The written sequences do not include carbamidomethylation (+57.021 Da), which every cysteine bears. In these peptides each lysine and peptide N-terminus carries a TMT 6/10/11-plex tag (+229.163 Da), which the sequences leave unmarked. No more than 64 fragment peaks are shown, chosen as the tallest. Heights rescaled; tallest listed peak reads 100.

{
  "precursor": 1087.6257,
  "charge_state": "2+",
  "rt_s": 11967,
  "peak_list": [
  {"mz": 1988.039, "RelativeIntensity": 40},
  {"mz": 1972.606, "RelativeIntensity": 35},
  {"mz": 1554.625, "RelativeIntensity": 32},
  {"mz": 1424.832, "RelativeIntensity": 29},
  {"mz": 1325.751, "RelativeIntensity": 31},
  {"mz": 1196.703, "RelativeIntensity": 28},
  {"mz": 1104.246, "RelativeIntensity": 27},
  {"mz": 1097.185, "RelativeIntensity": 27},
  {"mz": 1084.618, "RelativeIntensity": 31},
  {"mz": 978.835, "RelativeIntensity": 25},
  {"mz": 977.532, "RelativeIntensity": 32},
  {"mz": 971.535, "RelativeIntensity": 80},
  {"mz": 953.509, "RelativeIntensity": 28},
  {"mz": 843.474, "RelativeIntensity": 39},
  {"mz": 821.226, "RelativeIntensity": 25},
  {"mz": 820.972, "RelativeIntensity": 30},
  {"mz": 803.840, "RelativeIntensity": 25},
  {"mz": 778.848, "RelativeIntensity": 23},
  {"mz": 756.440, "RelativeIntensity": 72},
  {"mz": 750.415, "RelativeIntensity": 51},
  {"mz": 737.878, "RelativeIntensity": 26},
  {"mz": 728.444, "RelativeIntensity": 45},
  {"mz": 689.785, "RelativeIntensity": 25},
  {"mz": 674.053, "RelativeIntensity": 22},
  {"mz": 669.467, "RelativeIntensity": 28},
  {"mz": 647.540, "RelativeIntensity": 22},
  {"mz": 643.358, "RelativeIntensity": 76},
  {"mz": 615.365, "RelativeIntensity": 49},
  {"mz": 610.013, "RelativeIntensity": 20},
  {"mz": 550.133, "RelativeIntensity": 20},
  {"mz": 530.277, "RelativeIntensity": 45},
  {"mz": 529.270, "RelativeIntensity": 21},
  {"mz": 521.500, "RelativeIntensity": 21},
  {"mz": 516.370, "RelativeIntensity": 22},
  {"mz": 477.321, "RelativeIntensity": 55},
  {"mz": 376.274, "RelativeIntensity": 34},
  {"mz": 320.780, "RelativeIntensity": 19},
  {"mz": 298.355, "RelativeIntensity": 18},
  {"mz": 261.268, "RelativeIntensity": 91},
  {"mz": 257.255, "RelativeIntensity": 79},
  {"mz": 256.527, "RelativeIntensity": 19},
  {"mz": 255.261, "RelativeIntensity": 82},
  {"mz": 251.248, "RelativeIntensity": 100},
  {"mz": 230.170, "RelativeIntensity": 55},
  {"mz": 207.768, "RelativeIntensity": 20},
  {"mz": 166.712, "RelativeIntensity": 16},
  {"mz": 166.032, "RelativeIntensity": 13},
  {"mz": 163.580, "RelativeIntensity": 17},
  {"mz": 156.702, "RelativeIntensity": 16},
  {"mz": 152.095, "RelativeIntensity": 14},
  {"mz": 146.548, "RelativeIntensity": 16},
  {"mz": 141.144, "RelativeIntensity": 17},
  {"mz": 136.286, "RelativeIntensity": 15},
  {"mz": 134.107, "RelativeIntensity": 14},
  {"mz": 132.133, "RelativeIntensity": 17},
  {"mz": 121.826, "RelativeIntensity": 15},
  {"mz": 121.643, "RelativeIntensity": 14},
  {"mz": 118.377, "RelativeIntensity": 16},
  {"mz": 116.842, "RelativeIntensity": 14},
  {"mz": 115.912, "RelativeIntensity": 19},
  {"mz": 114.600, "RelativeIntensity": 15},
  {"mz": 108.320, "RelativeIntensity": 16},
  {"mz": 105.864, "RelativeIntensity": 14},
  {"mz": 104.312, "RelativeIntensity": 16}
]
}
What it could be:
  GENLLSQIIQVSADTK | 99%
Modifications: only the fixed ones | Bonds covered: 11 of 15 | Protein's organism: Mytilus galloprovincialis | Observed mass: 2173.237 Da
Peaks accounted for:
971.535: b7
643.358: b4
756.440: b5
477.321: y2
230.170: cleaved tag
750.415: y5
615.365: a4
530.277: b3
728.444: a5
843.474: b6
376.274: y1
977.532: y7
1084.618: b8
1325.751: b10
1424.832: b11
953.509: b7-H2O

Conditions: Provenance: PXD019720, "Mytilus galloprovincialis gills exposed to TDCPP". Material from Mytilus galloprovincialis was analysed. Sample conditions: run type: fraction series; material: gills; mixed conditions: control, solvent control (acetone) and TDCPP 10 µg/L at 7 and 28 days; extract: high pH reversed-phase peptide fraction; fraction: fraction 6. Proteins were proteolysed with trypsin. Source instrument: LTQ Orbitrap Elite.